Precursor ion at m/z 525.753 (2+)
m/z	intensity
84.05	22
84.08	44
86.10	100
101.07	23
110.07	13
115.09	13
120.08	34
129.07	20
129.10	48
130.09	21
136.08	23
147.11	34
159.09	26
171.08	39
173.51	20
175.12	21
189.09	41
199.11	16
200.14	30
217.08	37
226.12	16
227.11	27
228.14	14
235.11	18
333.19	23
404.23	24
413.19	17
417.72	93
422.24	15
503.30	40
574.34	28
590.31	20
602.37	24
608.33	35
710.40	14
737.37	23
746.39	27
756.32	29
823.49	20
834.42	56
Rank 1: TDPEWFQK
ID confidence: firm
Other contenders: none
Formula: C49H67N11O15
Calculated monoisotopic mass: 1049.4818 Da
Share of listed intensity explained: 50%
Backbone bonds with an ion: 5 of 7
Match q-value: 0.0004
From protein: Adenosylmethionine-8-amino-7-oxononanoate aminotransferase (BIO3, P50277)
Protein positions: 424-431
Measured neutral mass: 1049.491 Da
Stretches of unproven order: T1-D2, F6-Q7
Fragment assignments:
ion	m/z
imm. E-18	84.05
imm. K-17	84.08
imm. Q	101.07
imm. F	120.08
y1-18	129.10
y1-17	130.09
y1	147.11
imm. W	159.09
a2	189.09
b2	217.08
internal PEW	413.19
y6^2	417.72
y3	422.24
y4-18	590.31
y4	608.33
y5	737.37
y6	834.42

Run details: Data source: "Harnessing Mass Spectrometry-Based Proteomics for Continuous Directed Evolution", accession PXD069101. The sample analysed here came from Saccharomyces cerevisiae. Sample details: method: nano C18 LC, Orbitrap Fusion DDA, label-free. Proteolytic enzyme: trypsin. Peptides were fragmented with HCD.